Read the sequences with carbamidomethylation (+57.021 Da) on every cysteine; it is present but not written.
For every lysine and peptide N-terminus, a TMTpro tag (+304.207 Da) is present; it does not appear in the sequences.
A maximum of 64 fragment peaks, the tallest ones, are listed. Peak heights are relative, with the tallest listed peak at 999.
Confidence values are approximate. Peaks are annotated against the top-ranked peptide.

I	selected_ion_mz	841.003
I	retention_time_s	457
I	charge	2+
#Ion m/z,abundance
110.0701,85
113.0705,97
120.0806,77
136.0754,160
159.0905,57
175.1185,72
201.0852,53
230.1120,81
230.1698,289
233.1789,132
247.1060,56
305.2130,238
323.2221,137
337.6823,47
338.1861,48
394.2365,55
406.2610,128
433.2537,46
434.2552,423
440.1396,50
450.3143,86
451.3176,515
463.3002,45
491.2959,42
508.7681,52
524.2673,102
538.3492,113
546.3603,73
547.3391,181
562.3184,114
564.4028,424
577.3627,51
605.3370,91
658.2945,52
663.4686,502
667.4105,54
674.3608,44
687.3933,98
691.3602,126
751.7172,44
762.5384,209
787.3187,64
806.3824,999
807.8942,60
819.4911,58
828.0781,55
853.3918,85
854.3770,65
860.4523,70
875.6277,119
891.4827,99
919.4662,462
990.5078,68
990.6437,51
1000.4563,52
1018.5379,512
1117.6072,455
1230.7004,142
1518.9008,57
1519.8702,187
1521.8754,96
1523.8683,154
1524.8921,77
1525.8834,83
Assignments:
y1 +K	451.32
y2 +L	564.40
y3 +V	663.47
y4 +V	762.54
y5 +I	875.63
y6 +D	990.64
b1 +E	434.26
b2 +Q	562.32
b3 +E	691.36
b4 +D	806.38
b5 +I	919.47
b6 +V	1018.54
b7 +V	1117.61
b8 +L	1230.70
a1	406.26
intact tag	305.21
Likeliest peptide: EQEDIVVLK
Probability: 99%
Chemical formula: C63[13C]14H131N13[15N]4O23
Matched intensity: 58%
Bond coverage: 8 of 8
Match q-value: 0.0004
Taxon: Homo sapiens
Order not fixed by the main ion series: none

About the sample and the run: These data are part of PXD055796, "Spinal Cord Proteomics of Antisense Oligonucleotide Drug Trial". The sample analysed here came from Homo sapiens. The sample: run type: fraction series; material: spinal cord tissue; extract: high-pH reversed-phase peptide fraction; fraction: 62. Protein digestion was performed with trypsin. Acquisition: HCD on Orbitrap Astral.